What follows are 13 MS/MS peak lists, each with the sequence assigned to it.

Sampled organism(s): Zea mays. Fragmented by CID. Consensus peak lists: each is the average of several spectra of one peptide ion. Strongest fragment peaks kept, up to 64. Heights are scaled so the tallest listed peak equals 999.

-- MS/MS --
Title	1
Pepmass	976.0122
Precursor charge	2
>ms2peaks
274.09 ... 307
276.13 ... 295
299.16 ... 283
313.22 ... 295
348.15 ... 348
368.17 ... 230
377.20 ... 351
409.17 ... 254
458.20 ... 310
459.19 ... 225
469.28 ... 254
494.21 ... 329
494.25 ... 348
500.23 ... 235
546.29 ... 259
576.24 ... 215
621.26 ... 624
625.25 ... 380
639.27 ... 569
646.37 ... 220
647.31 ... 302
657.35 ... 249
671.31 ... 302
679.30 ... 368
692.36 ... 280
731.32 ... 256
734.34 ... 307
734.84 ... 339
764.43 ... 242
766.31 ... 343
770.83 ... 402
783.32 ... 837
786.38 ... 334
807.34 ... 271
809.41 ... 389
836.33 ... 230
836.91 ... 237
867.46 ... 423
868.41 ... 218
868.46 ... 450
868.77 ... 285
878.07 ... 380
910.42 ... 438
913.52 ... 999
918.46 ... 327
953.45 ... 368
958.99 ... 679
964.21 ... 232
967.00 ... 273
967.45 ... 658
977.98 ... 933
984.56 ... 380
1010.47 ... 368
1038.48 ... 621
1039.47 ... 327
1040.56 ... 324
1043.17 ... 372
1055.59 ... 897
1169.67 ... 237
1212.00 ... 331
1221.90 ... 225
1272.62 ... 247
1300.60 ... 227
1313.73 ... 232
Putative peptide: AFEGSFGSLAAPAVGLVTEK
Assignment confidence: 90%
Matched intensity: 30%
Matched peaks:
348.15: b3+
377.20: y3+
621.26: b6-H2O+
639.27: b6+
646.37: y6+
783.32: b8+
913.52: y9+
967.00: precursor-H2O++
967.45: b10+
984.56: y10+
1010.47: a11+
1038.48: b11+
1055.59: y11+

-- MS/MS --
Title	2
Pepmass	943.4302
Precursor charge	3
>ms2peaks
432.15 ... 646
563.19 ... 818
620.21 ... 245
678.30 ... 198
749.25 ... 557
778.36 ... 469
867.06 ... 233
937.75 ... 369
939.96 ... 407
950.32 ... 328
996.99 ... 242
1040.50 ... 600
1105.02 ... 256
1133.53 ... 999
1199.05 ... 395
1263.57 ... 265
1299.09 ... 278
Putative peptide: AC[Carbamidomethyl]AEMGESNPIISIHDQGAGGNC[Carbamidomethyl]NVVK
Assignment confidence: 90%
Matched intensity: 97%
Matched peaks:
432.15: b4+
563.19: b5+
620.21: b6+
678.30: y13++
749.25: b7+
778.36: y15++
937.75: precursor-NH3+++
939.96: y18++
950.32: b9+
996.99: y19++
1040.50: y20++
1105.02: y21++
1133.53: y22++
1199.05: y23++
1263.57: y24++
1299.09: y25++

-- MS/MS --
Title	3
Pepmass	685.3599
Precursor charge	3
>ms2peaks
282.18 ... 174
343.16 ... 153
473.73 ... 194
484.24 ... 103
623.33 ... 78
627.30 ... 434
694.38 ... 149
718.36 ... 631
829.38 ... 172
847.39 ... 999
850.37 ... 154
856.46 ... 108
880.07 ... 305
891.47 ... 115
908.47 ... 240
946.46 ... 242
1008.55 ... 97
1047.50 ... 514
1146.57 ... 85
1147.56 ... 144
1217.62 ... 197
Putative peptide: DVQVGQPIAVTVEDVEDIK
Assignment confidence: 90%
Matched intensity: 81%
Matched peaks:
282.18: int(PIA)
343.16: b3+
473.73: y8++
627.30: b6+
718.36: y6+
829.38: y7-H2O+
847.39: y7+
856.46: y16++
891.47: b9-NH3+
908.47: b9+
946.46: y8+
1047.50: y9+
1146.57: y10+
1217.62: y11+

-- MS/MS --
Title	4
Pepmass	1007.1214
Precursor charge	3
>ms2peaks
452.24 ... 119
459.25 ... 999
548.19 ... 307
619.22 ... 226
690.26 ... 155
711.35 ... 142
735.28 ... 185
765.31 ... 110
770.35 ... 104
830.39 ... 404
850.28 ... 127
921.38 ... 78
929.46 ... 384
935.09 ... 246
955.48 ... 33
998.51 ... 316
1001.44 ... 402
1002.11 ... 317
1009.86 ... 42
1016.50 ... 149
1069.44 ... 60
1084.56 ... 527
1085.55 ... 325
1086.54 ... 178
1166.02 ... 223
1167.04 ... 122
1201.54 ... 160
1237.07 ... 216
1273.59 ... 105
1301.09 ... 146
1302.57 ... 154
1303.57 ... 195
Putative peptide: C[Carbamidomethyl]GMAGAAAC[Carbamidomethyl]SSPASHLSWDGIHLTEAAYK
Assignment confidence: 90%
Matched intensity: 38%
Matched peaks:
452.24: y4+
548.19: b6+
619.22: b7+
690.26: b8+
765.31: b16++
850.28: b9+
998.51: y18++
1001.44: precursor-NH3+++
1084.56: y10-H2O+
1085.55: y10-H2O+ isotope
1086.54: y10-H2O+ 2nd isotope

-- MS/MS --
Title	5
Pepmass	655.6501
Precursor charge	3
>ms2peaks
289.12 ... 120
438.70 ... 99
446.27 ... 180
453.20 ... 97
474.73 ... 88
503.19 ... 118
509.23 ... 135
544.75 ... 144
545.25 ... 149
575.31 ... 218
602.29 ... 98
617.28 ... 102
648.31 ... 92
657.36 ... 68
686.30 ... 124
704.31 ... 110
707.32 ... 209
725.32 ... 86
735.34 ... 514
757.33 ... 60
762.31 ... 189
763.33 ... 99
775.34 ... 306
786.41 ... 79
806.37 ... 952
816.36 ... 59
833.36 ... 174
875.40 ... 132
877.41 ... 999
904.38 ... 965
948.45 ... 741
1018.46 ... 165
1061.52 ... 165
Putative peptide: AAC[Carbamidomethyl]KWSAELAAAC[Carbamidomethyl]EIWK
Assignment confidence: 99%
Matched intensity: 76%
Matched peaks:
446.27: y3+
474.73: y8++
509.23: b9++
544.75: b10++
545.25: b10++ isotope
575.31: y4+
617.28: b5+
686.30: b6-H2O+
704.31: b6+
735.34: y5+
757.33: b7-H2O+
775.34: b7+
806.37: y6+
877.41: y7+
904.38: b8+
948.45: y8+
1061.52: y9+

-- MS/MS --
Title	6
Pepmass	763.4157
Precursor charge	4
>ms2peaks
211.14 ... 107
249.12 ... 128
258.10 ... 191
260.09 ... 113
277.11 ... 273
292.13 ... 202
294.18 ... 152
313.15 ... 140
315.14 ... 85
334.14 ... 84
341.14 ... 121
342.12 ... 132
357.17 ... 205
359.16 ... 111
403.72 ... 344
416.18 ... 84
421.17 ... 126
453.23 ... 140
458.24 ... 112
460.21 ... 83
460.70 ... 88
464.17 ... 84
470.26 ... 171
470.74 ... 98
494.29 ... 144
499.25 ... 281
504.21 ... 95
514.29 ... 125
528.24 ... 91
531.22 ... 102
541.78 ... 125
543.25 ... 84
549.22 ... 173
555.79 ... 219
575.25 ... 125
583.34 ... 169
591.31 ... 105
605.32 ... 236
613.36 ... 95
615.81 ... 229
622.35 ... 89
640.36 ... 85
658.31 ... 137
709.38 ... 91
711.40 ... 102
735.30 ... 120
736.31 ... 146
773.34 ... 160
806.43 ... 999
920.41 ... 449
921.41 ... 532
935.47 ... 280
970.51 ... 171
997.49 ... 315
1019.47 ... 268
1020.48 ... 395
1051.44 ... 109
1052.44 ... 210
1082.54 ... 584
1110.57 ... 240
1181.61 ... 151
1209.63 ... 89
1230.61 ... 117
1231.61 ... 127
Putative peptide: DGSVVEADTVIVGIGAKPVVSPFEAVGVNPK
Assignment confidence: 90%
Matched intensity: 22%
Matched peaks:
260.09: b3+
341.14: b4-H2O+
357.17: int(EAVG)
359.16: b4+
458.24: b5+
514.29: y5+
613.36: y6+
622.35: y12++
658.31: b7+
711.40: y14-H2O++
773.34: b8+
806.43: b17++
1110.57: b23-H2O++

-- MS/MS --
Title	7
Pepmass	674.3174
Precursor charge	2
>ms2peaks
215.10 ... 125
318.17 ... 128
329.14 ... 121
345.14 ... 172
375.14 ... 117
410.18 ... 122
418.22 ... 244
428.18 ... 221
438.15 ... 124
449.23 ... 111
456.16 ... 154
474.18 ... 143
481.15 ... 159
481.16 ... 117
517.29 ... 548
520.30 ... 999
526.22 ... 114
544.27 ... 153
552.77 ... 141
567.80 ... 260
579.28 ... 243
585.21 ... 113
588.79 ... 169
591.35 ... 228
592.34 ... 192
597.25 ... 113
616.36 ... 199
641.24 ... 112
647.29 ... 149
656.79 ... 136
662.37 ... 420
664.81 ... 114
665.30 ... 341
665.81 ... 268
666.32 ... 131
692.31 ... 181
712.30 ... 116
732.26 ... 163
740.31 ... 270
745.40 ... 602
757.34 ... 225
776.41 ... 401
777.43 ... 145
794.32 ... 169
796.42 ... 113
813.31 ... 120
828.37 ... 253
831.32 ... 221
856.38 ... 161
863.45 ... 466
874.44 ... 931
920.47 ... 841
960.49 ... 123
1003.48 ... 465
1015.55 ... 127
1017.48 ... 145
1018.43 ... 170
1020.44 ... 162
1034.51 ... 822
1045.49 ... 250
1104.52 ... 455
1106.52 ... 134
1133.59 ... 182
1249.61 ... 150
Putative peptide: DGATEEEVVEAAK
Assignment confidence: 99%
Matched intensity: 34%
Matched peaks:
345.14: b4+
418.22: y4+
474.18: b5+
517.29: y5+
552.77: y10++
579.28: y11-H2O++
585.21: b6-H2O+
616.36: y6+
665.30: precursor-H2O++
665.81: precursor-H2O++ isotope
732.26: b7+
745.40: y7+
813.31: b8-H2O+
831.32: b8+
874.44: y8+
1003.48: y9+
1104.52: y10+

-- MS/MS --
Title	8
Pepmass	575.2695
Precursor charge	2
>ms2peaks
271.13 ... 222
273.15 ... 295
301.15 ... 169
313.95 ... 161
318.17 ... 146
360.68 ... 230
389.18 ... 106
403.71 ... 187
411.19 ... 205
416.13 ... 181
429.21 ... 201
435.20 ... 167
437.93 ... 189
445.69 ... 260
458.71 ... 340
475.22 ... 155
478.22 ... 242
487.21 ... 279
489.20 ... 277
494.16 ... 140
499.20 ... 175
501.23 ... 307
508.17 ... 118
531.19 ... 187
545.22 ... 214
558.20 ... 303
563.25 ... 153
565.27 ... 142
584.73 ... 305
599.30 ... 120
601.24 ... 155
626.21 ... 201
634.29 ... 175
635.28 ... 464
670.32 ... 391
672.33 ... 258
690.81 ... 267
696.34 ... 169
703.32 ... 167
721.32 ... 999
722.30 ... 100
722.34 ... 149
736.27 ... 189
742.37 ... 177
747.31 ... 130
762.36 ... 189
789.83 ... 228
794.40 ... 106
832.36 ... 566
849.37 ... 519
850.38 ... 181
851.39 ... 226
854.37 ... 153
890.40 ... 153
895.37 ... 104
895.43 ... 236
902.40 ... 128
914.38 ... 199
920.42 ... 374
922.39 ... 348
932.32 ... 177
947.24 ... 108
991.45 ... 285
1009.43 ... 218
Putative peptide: ASAAQSAQMER
Assignment confidence: 99%
Matched intensity: 36%
Matched peaks:
271.13: int(AAQ)
273.15: a4+
301.15: b4+
411.19: b5-H2O+
429.21: b5+
435.20: y3+
487.21: y9-H2O++
499.20: b6-NH3+
563.25: y4+
634.29: y5+
703.32: y6-H2O+
721.32: y6+
832.36: y7-NH3+
849.37: y7+
850.38: y7+ isotope
902.40: y8-H2O+
920.42: y8+
991.45: y9+

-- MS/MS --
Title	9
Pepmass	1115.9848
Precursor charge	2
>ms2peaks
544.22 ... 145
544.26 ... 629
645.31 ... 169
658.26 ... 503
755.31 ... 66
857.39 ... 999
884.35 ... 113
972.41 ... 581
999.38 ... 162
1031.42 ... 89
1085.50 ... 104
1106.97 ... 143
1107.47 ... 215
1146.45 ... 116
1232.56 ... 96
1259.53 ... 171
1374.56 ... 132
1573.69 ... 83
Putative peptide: AVEDENPEDFIDPDTPN[Deamidated]GQK
Assignment confidence: 90%
Other possibilities: AVEDENPEDFIDPDTPNGQ[Deamidated]K, probability 5%
Matched intensity: 98%
Matched peaks (best match):
544.22: b5+
544.26: y5+
645.31: y6+
658.26: b6+
755.31: b7+
857.39: y8+
884.35: b8+
972.41: y9+
999.38: b9+
1085.50: y10+
1106.97: precursor-H2O++
1107.47: precursor-NH3++
1146.45: b10+
1232.56: y11+
1259.53: b11+
1374.56: b12+
1573.69: y14+

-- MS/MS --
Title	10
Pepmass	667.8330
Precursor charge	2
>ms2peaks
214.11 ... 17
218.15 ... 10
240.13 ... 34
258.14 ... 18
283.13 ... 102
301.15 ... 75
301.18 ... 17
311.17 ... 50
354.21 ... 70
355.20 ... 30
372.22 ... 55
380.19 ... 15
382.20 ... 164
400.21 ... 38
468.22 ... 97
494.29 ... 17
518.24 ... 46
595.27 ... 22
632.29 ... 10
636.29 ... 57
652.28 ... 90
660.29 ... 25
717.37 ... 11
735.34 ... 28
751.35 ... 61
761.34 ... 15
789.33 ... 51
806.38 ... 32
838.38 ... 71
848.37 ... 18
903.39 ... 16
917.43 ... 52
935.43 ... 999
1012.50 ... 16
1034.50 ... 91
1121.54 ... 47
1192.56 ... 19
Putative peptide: AAASVPSVGGDFEK
Assignment confidence: 99%
Matched intensity: 78%
Matched peaks:
214.11: b3+
258.14: y2-H2O+
283.13: b4-H2O+
301.15: b4+
372.22: a5+
382.20: b5-H2O+
400.21: b5+
468.22: y9++
595.27: y5+
652.28: y6+
751.35: y7+
838.38: y8+
917.43: y9-H2O+
935.43: y9+
1034.50: y10+
1121.54: y11+
1192.56: y12+

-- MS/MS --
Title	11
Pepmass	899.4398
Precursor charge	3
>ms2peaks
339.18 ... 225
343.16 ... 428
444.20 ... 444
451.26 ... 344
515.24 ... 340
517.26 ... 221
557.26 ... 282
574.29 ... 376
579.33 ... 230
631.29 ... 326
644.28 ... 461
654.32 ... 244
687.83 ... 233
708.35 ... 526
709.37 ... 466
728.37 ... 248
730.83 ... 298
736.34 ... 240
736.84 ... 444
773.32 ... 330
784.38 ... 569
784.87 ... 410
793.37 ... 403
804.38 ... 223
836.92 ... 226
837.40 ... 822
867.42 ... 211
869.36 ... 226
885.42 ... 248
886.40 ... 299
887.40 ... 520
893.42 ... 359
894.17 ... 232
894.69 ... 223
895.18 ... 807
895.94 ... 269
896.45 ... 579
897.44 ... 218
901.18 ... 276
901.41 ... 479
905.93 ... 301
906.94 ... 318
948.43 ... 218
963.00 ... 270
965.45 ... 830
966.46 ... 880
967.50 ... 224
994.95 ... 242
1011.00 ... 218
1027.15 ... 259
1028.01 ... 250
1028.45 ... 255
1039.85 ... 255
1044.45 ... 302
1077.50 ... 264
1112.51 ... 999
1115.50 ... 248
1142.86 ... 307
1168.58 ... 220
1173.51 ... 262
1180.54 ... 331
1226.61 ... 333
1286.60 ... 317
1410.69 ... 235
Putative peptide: DLNTAEELSAELGQLFQEEQLYR
Assignment confidence: 99%
Matched intensity: 42%
Matched peaks:
343.16: b3+
444.20: b4+
451.26: y3+
515.24: b5+
579.33: y4+
644.28: b6+
708.35: y5+
773.32: b7+
837.40: y6+
869.36: b8-NH3+
886.40: b8+
893.42: precursor-H2O+++
897.44: y15-NH3++
905.93: y15++
948.43: y7-NH3+
965.45: y7+
966.46: y7+ isotope
1044.45: b10+
1112.51: y8+
1168.58: y20-H2O++
1173.51: b11+
1286.60: b12+
1410.69: y11+

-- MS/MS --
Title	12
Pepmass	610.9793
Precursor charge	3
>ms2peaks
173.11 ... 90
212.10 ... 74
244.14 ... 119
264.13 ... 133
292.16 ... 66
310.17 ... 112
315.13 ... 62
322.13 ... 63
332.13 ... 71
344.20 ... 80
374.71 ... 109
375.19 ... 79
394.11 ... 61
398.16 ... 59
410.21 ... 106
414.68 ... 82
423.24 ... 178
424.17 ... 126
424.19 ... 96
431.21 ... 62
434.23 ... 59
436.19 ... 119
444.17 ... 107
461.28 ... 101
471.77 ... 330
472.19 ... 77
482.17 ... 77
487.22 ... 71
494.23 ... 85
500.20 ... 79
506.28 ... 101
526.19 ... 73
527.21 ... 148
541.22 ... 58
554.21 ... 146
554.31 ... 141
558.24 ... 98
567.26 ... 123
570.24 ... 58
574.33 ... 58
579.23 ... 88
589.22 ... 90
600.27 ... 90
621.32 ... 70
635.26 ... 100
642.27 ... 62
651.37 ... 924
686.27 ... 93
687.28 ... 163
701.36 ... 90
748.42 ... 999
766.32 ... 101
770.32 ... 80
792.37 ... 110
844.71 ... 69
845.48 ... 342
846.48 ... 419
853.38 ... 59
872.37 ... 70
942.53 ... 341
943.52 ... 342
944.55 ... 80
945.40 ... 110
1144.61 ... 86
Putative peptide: ASAAAGEETTPPPPPAAAPK
Assignment confidence: 90%
Matched intensity: 49%
Matched peaks:
212.10: b3-H2O+
292.16: int(PPP)
374.71: y8++
423.24: y9++
434.23: int(PPPAA)
471.77: y10++
554.31: y6+
558.24: b7+
651.37: y7+
687.28: b8+
748.42: y8+
770.32: b9-H2O+
845.48: y9+
942.53: y10+
943.52: y10+ isotope
1144.61: y12+

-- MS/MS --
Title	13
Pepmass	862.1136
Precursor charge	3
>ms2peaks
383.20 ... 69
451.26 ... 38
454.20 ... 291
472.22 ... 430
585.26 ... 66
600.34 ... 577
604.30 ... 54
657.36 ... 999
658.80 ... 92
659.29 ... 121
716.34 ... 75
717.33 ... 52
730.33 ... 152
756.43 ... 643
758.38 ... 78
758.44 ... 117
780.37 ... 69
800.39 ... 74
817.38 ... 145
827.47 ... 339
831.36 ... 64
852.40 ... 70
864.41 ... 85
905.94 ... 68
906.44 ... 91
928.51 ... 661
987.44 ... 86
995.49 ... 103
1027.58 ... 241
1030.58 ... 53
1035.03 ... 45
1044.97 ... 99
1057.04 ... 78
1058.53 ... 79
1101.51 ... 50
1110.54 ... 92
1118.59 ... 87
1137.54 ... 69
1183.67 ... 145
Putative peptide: AAPTMPFTPGMEAVGVVTAVGPGLTGR
Assignment confidence: 90%
Matched intensity: 70%
Matched peaks:
454.20: b5-H2O+
472.22: b5+
585.26: int(PGMEAV)
600.34: y6+
657.36: y7+
716.34: b7+
717.33: b7+ isotope
756.43: y8+
817.38: b8+
827.47: y9+
928.51: y10+
1027.58: y11+
1057.04: y22++
1183.67: y13+